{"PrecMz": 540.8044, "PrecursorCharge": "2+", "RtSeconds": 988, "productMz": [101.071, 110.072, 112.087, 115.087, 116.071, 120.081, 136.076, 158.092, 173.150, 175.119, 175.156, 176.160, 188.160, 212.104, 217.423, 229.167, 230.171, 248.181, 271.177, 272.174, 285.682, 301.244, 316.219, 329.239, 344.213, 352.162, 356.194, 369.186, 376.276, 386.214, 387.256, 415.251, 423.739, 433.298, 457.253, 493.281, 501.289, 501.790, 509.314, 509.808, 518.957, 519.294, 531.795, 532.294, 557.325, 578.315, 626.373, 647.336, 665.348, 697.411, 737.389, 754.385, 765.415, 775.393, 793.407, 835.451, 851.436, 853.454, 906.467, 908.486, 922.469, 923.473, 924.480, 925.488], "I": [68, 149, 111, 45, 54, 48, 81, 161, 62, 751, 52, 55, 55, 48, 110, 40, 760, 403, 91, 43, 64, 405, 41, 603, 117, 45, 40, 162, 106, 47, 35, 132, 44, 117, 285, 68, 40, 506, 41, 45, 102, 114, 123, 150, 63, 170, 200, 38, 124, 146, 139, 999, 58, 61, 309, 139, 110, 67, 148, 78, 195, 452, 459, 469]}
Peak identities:
- intact tag, 230.171
- y1, 175.119
- b5, 793.407
- b3, 578.315
- y1-NH3, 158.092
- parent-NH3++, 532.294
- y6, 737.389
- b2, 415.251
- b4, 665.348
- parent-H2O++, 531.795
- b1, 344.213
- imm. R-NH3, 112.087
- y2-NH3, 271.177
- imm. Y, 136.076
- imm. Q, 101.071
- b5-H2O, 775.393
- a5, 765.415
- a1, 316.219
- b4-H2O, 647.336
- a2, 387.256
Sequence: [+229.1629]-NAYSQIR (prob. 0.99)
PTMs: a TMT 6/10/11-plex tag on the N-terminus; Cleavages seen: 6 of 6; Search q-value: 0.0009; Measured neutral mass: 1079.594 Da

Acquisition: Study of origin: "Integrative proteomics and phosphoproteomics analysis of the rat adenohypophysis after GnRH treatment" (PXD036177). Taxon: Rattus norvegicus. Conditions of this sample: material: adenohypophysis; multiplexed conditions: negative control and GnRH (gonadorelin) treated. Proteins were cut into peptides with trypsin. The fragmentation method was HCD, and the measurements were made on Q Exactive HF.